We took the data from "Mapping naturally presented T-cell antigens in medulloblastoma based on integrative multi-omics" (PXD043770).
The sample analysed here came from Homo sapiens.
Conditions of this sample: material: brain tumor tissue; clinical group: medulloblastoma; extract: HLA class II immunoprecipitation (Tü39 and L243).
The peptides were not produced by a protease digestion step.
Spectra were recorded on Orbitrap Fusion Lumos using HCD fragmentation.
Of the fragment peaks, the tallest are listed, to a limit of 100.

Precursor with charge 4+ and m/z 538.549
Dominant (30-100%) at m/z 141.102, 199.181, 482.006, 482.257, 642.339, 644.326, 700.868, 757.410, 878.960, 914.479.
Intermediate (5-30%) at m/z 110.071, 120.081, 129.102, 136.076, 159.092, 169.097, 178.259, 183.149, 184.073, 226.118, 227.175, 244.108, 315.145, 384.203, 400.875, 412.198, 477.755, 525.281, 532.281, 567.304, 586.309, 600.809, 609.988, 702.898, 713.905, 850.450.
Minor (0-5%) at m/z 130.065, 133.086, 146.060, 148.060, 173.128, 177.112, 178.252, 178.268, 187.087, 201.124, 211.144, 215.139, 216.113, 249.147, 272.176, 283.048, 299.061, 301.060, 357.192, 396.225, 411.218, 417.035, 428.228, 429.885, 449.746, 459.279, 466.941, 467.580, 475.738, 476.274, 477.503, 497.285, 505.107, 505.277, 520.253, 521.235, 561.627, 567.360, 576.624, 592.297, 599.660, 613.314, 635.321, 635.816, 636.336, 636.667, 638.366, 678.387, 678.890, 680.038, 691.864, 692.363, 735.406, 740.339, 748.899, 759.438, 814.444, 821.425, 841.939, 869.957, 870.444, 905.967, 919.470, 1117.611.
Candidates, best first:
- LLPAGWILSHLETYRRPE (confidence 0.99)
Molecular formula: C100H155N27O26 | Calculated monoisotopic mass: 2150.1637 Da | Matched intensity: 86% | Bond coverage: 13 of 17 | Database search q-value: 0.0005 | Protein: Cytochrome c oxidase subunit 8A, mitochondrial (COX8A, P10176) | Protein's organism: Homo sapiens | Neutral mass: 2150.167 Da
Fragment matches:
- y1, 148.060
- y6, 821.425
- y6++, 411.218
- y7++, 475.738
- y8++, 532.281
- y9++, 600.809
- y9+++, 400.875
- y10++, 644.326
- y10+++, 429.885
- y11++, 700.868
- y11+++, 467.580
- y12++, 757.410
- y12+++, 505.277
- y13++, 850.450
- y13+++, 567.304
- y14++, 878.960
- y14+++, 586.309
- y15++, 914.479
- y15+++, 609.988
- y16+++, 642.339
- y16++++, 482.006
- y17+++, 680.038
- b2, 227.175
- b6, 638.366
- y9-NH3++, 592.297
- y10-H2O++, 635.321
- y10-NH3++, 635.816
- y11-H2O++, 691.864
- y12-NH3++, 748.899
- y13-NH3++, 841.939
- y14-H2O++, 869.957
- y14-NH3++, 870.444
- y15-NH3++, 905.967
- a2, 199.181
- internal PA-CO, 141.102
- internal PA, 169.097
- internal LS-CO, 173.128
- internal LP-CO, 183.149
- internal LS, 201.124
- internal LP, 211.144
- internal GW-CO, 216.113
- internal PAG, 226.118
- internal GW, 244.108
- internal AGW, 315.145
- internal GWI, 357.192
- internal PAGW, 412.198
- internal AGWI, 428.228
- internal YRR, 476.274
- internal PAGWI, 525.281
- imm H, 110.071
- imm Y, 136.076
- imm W, 159.092
- y16++++ 13C, 482.257